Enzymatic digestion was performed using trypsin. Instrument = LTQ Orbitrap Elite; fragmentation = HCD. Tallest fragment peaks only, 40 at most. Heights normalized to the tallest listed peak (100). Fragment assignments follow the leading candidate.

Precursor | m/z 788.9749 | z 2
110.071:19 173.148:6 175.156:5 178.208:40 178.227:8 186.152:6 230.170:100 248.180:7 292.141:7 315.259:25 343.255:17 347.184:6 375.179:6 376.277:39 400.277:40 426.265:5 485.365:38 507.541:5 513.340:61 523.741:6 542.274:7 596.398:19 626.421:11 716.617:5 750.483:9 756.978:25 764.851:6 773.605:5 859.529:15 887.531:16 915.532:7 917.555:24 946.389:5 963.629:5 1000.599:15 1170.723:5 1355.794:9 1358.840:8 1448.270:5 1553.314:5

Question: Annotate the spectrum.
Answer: 376.277 (y1 +K(+229.16)), 513.340 (y2 +H), 626.421 (y3 +I), 917.555 (y6 +PGH), 343.255 (b1 +(+229.16)-I), 400.277 (b2 +G), 1000.599 (y7-CH4SO), 596.398 (b4-CH4SO), 887.531 (b7-CH4SO), 315.259 (a1), 485.365 (a3), 756.978 (parent-CH4SO++), 292.141 (int PGH), 110.071 (imm. H), 230.170 (tag ion)

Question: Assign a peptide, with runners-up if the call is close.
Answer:
1. (+229.16)-IGIM(+15.99)PGHIHK(+229.16)	high, 99%